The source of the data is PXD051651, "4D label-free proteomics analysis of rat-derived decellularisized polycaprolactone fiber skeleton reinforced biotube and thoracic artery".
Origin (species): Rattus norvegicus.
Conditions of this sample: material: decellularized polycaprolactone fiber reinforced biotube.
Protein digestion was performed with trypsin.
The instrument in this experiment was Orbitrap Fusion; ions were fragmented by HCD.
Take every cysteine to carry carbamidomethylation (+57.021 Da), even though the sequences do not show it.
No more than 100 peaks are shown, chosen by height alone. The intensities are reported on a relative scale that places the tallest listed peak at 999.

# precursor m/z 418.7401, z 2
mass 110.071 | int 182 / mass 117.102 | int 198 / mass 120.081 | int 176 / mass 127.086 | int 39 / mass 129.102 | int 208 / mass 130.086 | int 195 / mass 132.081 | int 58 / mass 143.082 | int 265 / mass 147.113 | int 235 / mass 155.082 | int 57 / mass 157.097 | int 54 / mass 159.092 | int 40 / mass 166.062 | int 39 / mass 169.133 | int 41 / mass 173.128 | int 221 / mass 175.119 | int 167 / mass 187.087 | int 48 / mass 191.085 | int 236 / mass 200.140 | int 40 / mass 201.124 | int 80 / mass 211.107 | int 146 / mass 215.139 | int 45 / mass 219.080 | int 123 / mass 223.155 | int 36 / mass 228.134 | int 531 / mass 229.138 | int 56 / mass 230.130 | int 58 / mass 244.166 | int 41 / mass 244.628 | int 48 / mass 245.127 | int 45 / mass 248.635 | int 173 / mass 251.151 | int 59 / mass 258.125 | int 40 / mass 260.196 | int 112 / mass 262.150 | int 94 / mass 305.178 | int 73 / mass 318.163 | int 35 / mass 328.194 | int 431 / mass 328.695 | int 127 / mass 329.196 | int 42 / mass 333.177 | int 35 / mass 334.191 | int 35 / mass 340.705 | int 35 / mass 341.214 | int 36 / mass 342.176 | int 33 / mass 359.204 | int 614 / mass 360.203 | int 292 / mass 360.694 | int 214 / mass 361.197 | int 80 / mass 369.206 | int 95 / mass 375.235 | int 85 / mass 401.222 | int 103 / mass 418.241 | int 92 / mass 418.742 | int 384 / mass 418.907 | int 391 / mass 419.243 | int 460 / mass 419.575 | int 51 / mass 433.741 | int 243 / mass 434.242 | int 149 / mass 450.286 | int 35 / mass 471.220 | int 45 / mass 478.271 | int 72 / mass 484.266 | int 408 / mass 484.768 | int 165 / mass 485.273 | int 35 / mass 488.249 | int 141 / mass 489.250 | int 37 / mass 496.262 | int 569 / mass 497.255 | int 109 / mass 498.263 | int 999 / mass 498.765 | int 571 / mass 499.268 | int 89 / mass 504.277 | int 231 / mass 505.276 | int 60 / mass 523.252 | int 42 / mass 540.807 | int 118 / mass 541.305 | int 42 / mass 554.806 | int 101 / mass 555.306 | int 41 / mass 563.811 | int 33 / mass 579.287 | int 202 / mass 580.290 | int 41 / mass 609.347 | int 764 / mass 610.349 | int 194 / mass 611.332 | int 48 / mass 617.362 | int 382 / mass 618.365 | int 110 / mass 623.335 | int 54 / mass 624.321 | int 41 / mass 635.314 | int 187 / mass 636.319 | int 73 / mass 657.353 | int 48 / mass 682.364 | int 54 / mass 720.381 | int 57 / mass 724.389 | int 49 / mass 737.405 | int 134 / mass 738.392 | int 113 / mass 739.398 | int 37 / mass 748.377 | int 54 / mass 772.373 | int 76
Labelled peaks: {"110.071": "Imm-H", "175.119": "y1", "200.140": "a2", "211.107": "b2-NH3", "228.134": "b2", "229.138": "b2 13C", "248.635": "y4(2+)", "262.150": "y2", "305.178": "y5(2+)", "342.176": "y3-NH3", "359.204": "y3", "360.203": "y6-H2O(2+)", "360.694": "y6-NH3(2+)", "361.197": "y6-NH3(2+) 13C", "369.206": "y6(2+)", "418.742": "prec(2+)", "496.262": "y4", "609.347": "y5", "610.349": "y5 13C", "720.381": "y6-NH3", "737.405": "y6"}
Best match: VQIHPSR
Estimated confidence: 99%
PTMs: none
Elemental formula: C36H61N13O10
Calculated monoisotopic mass: 835.4664 Da
Error: -0.9 ppm
Intensity explained: 33%
Backbone bonds with an ion: 6 of 6
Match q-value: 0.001
Source protein: Heparan sulfate proteoglycan 2 (Hspg2, F1LTJ5)
Neutral mass: 835.466 Da
Termini: one end was not made by the enzyme